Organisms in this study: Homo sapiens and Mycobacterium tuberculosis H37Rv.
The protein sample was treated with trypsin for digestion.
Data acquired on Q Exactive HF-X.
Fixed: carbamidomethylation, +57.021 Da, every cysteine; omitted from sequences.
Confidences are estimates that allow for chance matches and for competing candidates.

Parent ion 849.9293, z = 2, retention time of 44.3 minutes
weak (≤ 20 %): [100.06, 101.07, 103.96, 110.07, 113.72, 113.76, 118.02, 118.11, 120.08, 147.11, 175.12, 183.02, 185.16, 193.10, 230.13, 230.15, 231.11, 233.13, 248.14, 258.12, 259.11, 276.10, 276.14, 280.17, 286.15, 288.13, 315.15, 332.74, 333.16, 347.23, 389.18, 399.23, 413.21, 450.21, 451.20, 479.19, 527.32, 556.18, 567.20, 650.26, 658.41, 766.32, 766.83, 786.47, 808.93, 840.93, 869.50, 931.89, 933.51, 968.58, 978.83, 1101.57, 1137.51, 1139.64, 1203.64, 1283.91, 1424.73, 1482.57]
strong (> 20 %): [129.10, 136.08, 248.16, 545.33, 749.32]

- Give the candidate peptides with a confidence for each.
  {"QFGYGNVM(ox)QIPTVTK": "99%"}

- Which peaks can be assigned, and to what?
  y1 147.11, y2 248.16, y3 347.23, y5 545.33, y6 658.41, y7 786.47, y8 933.51, y11 1203.64, b2 276.14, b3 333.16, y1-H2O 129.10, y2-H2O 230.15, y5-H2O 527.32, y8-CH4SO 869.50, y9-CH4SO 968.58, y11-CH4SO 1139.64, b2-H2O 258.12, b2-NH3 259.11, b3-H2O 315.15, b4-NH3 479.19, b6-NH3 650.26, b7-NH3 749.32, b10-NH3 1137.51, a1 101.07, a2 248.14, precursor-H2O 2+ 840.93, internal M(ox)Q 276.10, internal M(ox)QI 389.18, internal PTVT 399.23, Imm-F 120.08, Imm-Y 136.08

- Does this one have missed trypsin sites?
  Missed sites: 0.

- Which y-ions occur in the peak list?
  y1, y2, y3, y5, y6, y7, y8 and y11.

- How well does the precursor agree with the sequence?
  Theoretical m/z 849.9296; mass error -0.4 ppm.

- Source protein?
  Large ribosomal subunit protein uL5 (rplE, P9WH83, Mycobacterium tuberculosis), residues 26 to 40.